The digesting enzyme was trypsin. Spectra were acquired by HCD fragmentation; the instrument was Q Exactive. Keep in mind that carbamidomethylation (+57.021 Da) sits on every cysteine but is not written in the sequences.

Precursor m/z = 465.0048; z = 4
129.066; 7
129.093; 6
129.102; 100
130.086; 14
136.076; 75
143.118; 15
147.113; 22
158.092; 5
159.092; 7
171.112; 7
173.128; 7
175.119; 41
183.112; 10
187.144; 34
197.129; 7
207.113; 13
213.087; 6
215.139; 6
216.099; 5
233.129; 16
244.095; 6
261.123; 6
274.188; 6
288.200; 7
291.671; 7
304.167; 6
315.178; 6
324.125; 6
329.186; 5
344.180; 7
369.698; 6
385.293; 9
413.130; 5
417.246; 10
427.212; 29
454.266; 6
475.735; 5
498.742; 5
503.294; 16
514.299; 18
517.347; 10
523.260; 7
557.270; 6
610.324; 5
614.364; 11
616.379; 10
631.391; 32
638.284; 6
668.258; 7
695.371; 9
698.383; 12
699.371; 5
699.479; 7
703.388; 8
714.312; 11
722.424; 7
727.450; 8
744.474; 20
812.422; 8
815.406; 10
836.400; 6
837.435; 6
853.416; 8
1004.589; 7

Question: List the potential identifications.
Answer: SKGHSLQDPYLNTLRK (0.99)

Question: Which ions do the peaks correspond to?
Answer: 129.102 (y_1-H2O) | 130.086 (y_1-NH3) | 136.076 (Y immonium) | 147.113 (y_1) | 369.698 (b_7^2) | 427.212 (b_8^2) | 454.266 (y_7^2) | 475.735 (b_9^2) | 517.347 (y_4) | 557.270 (b_10^2) | 610.324 (b_6) | 614.364 (y_5-NH3) | 631.391 (y_5) | 727.450 (y_6-NH3) | 744.474 (y_6) | 853.416 (b_8) | 1004.589 (y_8)

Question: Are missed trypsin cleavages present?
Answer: Cleavage did not occur after K2 and R15; the total is 2.

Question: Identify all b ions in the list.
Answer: b6, b7, b8, b9 and b10.